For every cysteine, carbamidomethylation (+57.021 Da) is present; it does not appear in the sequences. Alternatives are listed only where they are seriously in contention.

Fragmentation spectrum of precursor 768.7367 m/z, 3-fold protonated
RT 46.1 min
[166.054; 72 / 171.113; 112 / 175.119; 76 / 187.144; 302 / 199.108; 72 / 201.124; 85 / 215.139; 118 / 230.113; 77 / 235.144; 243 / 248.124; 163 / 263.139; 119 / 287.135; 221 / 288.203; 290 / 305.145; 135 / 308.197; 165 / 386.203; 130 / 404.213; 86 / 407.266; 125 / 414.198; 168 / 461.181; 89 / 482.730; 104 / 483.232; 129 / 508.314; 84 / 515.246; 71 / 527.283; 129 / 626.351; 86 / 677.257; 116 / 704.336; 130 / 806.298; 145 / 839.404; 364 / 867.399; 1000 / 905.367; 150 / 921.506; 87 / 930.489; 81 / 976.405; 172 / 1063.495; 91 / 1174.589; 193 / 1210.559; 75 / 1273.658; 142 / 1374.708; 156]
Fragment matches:
248.124  y2+
305.145  y3+
404.213  y4+
930.489  y9+
704.336  b6+
867.399  b7+
482.730  b8++
1174.589  b10+
1273.658  b11+
1374.708  b12+
230.113  y2-H2O+
287.135  y3-H2O+
386.203  y4-H2O+
839.404  a7+
171.113  internal TP-CO
199.108  internal TP
201.124  internal VT
308.197  internal PPL
407.266  internal PPLV
414.198  internal PTSQ
508.314  internal PPLVT
527.283  internal PTSQI
626.351  internal PTSQIV
Possible identities:
#1 VREDFGYPPLVTPTSQIVGTQ, 90%
Modified residues: none; Calculated monoisotopic mass: 2303.1798 Da; Share of listed intensity explained: 63%; Bonds covered: 9 of 20; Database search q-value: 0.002; Protein's organism: Acetivibrio thermocellus; Precursor neutral mass: 2303.188 Da

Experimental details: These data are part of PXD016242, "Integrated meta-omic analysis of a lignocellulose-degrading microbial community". Proteins were subjected to digestion with trypsin. Which instrument and fragmentation? Q Exactive and HCD.